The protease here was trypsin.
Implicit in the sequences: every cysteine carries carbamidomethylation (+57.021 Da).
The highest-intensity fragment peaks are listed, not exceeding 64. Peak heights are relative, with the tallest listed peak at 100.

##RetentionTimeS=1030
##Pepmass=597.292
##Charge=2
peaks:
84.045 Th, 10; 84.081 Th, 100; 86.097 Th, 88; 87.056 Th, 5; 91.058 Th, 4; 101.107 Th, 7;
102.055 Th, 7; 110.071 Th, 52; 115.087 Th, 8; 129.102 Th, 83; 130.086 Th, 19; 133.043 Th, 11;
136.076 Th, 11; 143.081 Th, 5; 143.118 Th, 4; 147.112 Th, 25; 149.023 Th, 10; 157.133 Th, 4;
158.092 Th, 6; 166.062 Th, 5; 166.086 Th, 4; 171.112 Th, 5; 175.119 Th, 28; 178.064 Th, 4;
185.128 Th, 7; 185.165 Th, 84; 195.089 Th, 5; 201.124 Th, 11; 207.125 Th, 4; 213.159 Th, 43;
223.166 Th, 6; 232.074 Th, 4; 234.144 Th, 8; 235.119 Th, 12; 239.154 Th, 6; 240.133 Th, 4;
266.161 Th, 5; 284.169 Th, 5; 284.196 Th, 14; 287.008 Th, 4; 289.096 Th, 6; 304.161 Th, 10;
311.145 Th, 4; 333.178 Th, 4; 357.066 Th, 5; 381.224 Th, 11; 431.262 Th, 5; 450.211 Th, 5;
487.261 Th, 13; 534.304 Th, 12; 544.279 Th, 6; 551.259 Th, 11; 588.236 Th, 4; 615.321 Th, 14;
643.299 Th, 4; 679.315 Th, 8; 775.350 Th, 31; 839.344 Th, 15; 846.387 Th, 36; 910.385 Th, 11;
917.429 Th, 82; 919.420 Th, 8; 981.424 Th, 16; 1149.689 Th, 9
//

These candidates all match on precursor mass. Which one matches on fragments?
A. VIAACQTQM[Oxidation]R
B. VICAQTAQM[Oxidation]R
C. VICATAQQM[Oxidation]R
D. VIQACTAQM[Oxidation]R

VIAACQTQM[Oxidation]R (A). For the b and y ions, the match counts are 9 for A, 4 for B, 4 for C and 4 for D.

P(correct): 99%
Peaks accounted for:
mz,ion
175.119,y_1 +R
450.211,y_3 +QM[Oxidation]
551.259,y_4 +T
679.315,y_5 +Q
839.344,y_6 +C
910.385,y_7 +A
981.424,y_8 +A
213.159,b_2 +VI
284.196,b_3 +A
158.092,y_1-NH3
487.261,y_4-CH4SO
615.321,y_5-CH4SO
775.350,y_6-CH4SO
846.387,y_7-CH4SO
917.429,y_8-CH4SO
185.165,a_2
84.045,Q-NH3 immonium
86.097,L/I immonium
133.043,C(cam) immonium